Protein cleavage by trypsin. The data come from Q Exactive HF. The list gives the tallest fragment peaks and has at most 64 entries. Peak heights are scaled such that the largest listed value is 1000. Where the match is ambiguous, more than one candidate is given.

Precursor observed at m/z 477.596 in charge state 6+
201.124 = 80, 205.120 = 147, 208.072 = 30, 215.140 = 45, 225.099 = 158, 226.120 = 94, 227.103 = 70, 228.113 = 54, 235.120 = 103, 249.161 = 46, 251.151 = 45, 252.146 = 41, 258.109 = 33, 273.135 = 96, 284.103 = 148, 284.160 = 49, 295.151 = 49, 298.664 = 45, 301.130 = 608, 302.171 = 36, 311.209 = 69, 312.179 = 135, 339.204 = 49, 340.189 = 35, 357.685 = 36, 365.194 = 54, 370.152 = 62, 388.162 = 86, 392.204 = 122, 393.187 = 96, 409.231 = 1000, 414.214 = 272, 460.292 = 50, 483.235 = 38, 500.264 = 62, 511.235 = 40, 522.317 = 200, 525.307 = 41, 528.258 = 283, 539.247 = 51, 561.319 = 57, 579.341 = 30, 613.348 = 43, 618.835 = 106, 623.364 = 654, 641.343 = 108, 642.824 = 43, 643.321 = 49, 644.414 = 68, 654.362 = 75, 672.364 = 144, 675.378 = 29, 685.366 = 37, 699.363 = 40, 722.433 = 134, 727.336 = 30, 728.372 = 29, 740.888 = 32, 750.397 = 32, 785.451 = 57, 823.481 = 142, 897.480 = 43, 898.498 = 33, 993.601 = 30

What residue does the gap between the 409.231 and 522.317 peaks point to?
The observed gap, 113.086, agrees with the residue mass of leucine or isoleucine (L/I), 113.084.

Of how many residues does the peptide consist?
25 residues in total.

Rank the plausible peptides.
YHLNIYSHPELGKFPAGITVTLPHR
Assignment confidence: 99%
Alternatives: -

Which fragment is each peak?
int. TV	201.124
y3^2	205.120
int. IT	215.140
int. SH	225.099
int. PAG	226.120
int. PE	227.103
int. HP	235.120
int. HL	251.151
a2	273.135
int. TVT-H2O	284.160
y2-NH3	295.151
b2	301.130
int. TVT	302.171
y2	312.179
int. PAGI	339.204
int. PEL	340.189
int. HLN	365.194
int. YSH-H2O	370.152
int. YSH	388.162
y3-NH3	392.204
y3	409.231
b3	414.214
a4	500.264
b4-NH3	511.235
y4	522.317
int. PELGK	525.307
b4	528.258
y16^3	579.341
a5	613.348
y5	623.364
b5	641.343
y6	722.433
y7	823.481

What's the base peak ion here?
The peak at m/z 409.231 comes from y3, that is, the last 3 residues (PHR), charge 1+.

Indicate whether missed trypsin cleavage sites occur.
1, on the C-terminal side of K13.